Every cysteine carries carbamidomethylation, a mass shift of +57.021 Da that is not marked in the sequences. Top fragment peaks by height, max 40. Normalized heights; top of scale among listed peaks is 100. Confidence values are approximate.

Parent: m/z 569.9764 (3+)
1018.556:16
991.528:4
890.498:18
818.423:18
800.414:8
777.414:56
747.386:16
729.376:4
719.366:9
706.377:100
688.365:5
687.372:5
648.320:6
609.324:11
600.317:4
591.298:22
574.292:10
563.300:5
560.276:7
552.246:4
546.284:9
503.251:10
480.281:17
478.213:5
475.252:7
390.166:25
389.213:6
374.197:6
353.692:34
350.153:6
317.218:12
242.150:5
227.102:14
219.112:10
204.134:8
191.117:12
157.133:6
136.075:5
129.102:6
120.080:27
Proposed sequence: FAMLGAVGAIAPEYLGK, 99%
Modified residues: none; Molecular formula: C80H126N18O21S; Monoisotopic mass: 1706.9066 Da; Mass error: +0.5 ppm; Share of listed intensity explained: 85%; Backbone bonds with an ion: 12 of 16; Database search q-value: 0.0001; Residues the ladder does not order: F1-A2, L4-A6, G16-K17
Annotation:
* 120.080 = imm. F
* 129.102 = y1-H2O
* 136.075 = imm. Y
* 191.117 = a2
* 204.134 = y2
* 219.112 = b2
* 227.102 = internal PE
* 242.150 = internal LGA
* 317.218 = y3
* 350.153 = b3
* 353.692 = y6 2+
* 389.213 = y7 2+
* 390.166 = internal PEY
* 480.281 = y4
* 503.251 = internal PEYL
* 563.300 = a6
* 591.298 = b6
* 609.324 = y5
* 688.365 = y6-H2O
* 706.377 = y6
* 729.376 = b8-H2O
* 747.386 = b8
* 777.414 = y7
* 800.414 = b9-H2O
* 818.423 = b9
* 890.498 = y8
* 1018.556 = y10

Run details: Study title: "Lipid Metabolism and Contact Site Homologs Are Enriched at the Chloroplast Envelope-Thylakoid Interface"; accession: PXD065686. Organism: Lathyrus oleraceus. Experimental condition: material: chloroplast membrane fraction; extract: sucrose gradient membrane fraction, in-gel tryptic digest. Proteins were cut into peptides with trypsin. Instrument | Orbitrap Eclipse.